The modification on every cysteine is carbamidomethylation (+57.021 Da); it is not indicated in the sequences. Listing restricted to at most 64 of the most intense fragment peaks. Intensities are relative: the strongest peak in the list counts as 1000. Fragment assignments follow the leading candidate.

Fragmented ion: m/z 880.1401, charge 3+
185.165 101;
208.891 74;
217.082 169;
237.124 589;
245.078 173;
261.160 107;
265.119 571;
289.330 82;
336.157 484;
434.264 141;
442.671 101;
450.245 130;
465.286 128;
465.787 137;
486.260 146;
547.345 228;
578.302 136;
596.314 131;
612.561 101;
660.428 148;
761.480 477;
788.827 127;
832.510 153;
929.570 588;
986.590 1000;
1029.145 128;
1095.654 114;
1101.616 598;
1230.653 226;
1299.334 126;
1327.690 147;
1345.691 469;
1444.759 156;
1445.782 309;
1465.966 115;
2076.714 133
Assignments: int(DT) at 217.082, a2 at 237.124, int(DE) at 245.078, int(LF) at 261.160, b2 at 265.119, b3 at 336.157, y4 at 434.264, y9^2 at 465.286, y9^2 isotope at 465.787, y5 at 547.345, b5-H2O at 578.302, b5 at 596.314, y6 at 660.428, y7 at 761.480, y8 at 832.510, y9 at 929.570, y10 at 986.590, y11 at 1101.616, y12 at 1230.653, y13-H2O at 1327.690, y13 at 1345.691, y14 at 1444.759
Proposed peptides:
  TYALFIGDTVLVDEDGPATILTSVK (prob. 0.99)
Modifications: none | Elemental formula: C120H192N26O40 | Bond coverage: 14 of 24 | Precursor neutral mass: 2637.398 Da | Residues whose order the peaks leave open: T1-Y2, L4-F5, I6-L11, T22-K25

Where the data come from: The sample was sourced from Mus musculus. Sample conditions: strain: EL4; tumor type: T cell lymphoma; extract: membrane-enriched fraction. The proteins had been digested by trypsin. Instrument: Q Exactive; fragmentation: HCD.